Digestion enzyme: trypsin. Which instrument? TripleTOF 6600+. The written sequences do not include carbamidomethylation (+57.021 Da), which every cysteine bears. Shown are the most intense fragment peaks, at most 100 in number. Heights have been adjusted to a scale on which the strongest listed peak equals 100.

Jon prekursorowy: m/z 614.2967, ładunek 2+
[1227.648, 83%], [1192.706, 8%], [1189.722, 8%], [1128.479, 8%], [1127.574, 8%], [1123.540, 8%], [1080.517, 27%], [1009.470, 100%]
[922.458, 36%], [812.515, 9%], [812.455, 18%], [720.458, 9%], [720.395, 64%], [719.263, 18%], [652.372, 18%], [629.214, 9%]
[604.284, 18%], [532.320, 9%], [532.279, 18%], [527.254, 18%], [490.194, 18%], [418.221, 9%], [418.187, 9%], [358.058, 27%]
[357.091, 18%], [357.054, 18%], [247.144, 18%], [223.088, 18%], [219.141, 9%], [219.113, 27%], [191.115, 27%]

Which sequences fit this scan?
FASSDPIFESK
Probability correct: 0.99

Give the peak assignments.
191.115,a2+
219.113,b2+
418.221,y7++
490.194,b5-H2O+
720.395,y6+
922.458,y8+
1009.470,y9+
1080.517,y10+